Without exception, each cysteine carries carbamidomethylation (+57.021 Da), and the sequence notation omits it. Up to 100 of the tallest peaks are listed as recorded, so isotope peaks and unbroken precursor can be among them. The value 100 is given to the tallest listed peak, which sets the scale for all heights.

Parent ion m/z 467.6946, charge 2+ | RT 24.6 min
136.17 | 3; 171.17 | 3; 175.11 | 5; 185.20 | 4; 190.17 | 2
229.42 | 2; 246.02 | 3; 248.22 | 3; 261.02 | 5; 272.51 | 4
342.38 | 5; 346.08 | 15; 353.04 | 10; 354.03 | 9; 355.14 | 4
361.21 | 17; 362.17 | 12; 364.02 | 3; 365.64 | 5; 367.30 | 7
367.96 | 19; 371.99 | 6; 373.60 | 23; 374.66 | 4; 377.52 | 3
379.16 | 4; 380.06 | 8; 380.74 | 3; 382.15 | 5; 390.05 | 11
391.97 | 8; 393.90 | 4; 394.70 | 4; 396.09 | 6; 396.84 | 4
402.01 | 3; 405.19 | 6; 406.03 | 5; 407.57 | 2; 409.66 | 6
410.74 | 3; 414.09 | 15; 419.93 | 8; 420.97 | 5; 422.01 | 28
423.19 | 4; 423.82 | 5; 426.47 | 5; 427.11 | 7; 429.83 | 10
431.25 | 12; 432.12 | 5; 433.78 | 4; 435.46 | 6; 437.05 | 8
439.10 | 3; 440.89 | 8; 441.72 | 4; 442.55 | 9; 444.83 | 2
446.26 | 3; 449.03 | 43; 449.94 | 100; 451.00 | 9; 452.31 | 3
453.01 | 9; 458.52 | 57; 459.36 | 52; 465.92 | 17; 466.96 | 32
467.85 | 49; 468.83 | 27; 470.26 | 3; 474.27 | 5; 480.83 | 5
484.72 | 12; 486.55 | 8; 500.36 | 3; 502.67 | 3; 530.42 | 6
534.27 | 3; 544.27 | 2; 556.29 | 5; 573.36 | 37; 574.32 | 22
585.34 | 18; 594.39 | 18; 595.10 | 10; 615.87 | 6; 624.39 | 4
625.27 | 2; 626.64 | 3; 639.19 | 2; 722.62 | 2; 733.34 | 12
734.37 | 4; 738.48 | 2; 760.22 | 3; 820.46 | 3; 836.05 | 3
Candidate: NSCPDWR (almost certain, 98%)
PTMs: only the fixed ones | Elemental formula: C38H55N13O13S | Intensity explained: 16% | Bonds covered: 5 of 6 | Organism: Acanthamoeba castellanii | Specificity: one end was not made by the enzyme | Residues whose order the peaks leave open: P4-D5
Annotated peaks: y1 = 175.11, b2-NH3 = 185.20, y2 = 361.21, b3 = 362.17, a4 = 431.25, parent-H2O++ = 458.52, y4 = 573.36, y5 = 733.34, y5 isotope = 734.37, y6 = 820.46

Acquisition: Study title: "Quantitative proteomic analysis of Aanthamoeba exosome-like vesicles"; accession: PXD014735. The analysed material came from Acanthamoeba castellanii. Conditions of this sample: strain: ATCC 30010; material: extracellular vesicles from culture supernatant; medium: PYG medium (proteose peptone yeast extract glucose); extract: exosome-like vesicle protein, trypsin digest, desalted. The peptides result from digestion with trypsin. The instrument was LTQ Orbitrap, and the fragmentation method was CID. MS2 resolution: low (0.5 m/z tolerance).